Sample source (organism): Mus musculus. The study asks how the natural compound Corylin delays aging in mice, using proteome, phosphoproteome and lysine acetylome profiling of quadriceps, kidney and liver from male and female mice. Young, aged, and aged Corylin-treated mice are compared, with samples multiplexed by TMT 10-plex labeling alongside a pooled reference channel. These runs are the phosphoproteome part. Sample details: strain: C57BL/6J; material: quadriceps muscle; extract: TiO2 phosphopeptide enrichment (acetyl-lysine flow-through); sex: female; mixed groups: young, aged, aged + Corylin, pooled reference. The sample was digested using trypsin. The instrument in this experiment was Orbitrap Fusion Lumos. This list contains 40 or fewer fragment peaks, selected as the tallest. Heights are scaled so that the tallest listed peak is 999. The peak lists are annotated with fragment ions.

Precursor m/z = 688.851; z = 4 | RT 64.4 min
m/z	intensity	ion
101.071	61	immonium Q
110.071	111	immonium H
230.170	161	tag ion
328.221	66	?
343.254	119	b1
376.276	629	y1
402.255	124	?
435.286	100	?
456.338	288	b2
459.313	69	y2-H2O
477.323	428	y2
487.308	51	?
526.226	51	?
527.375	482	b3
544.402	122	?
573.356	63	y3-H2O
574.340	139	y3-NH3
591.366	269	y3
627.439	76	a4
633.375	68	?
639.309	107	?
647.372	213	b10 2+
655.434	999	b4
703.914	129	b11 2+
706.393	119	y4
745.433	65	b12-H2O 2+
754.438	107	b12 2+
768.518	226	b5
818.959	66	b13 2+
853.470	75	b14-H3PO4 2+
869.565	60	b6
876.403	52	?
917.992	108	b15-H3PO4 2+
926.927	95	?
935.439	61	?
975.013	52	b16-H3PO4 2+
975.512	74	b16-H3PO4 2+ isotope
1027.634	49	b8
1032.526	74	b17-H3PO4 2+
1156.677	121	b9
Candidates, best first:
1) (+229.16)-ILAQITGTEHLTES(+79.97)ENDNTK(+229.16) [high]
2) (+229.16)-ILAQITGTEHLT(+79.97)ESENDNTK(+229.16) [very low]
Localization is not certain.
Formula: C108[13C]8H193N28[15N]2O44P
Calculated mass: 2751.3734 Da
Bonds covered: 16 of 19
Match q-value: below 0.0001
Protein match: PDZ and LIM domain protein 5 (Pdlim5, Q8CI51)
Residues: 285-304
Species: Mus musculus
Measured neutral mass: 2751.375 Da
Stretches of unproven order: G7-T8, S14-N16